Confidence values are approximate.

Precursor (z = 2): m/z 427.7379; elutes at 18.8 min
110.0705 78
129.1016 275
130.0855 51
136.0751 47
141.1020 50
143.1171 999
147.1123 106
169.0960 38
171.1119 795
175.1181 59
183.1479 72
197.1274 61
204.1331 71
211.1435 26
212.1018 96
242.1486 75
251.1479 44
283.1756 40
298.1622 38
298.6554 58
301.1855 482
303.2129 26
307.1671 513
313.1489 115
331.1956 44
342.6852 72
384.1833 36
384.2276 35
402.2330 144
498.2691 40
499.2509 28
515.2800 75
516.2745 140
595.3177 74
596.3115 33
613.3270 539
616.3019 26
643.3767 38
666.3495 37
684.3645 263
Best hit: GLAPNTPGK
Match confidence: 99%
Other candidates: nothing close
Elemental formula: C37H63N11O12
Calculated monoisotopic mass: 853.4658 Da
Precursor mass error: -5.3 ppm
Bond coverage: 7 of 8
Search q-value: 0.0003
Protein match: Protein regulator of cytokinesis 1 (PRC1, O43663)
Protein positions: 476-484
Organism: Homo sapiens
Precursor neutral mass: 853.461 Da
Identified fragments:
147.11,y1
204.13,y2
301.19,y3
402.23,y4
516.27,y5
613.33,y6
307.17,y6++
684.36,y7
342.69,y7++
171.11,b2
242.15,b3
129.10,y1-H2O
130.09,y1-NH3
283.18,y3-H2O
498.27,y5-H2O
499.25,y5-NH3
595.32,y6-H2O
298.16,y6-H2O++
298.66,y6-NH3++
666.35,y7-H2O
143.12,a2
141.10,int AP-CO
169.10,int AP
212.10,int PN
313.15,int PNT
384.18,int APNT

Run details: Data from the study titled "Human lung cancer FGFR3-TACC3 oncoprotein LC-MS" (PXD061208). Sample from Homo sapiens. Digestion was done with trypsin. Acquisition details: instrument Orbitrap Exploris 480, fragmentation HCD.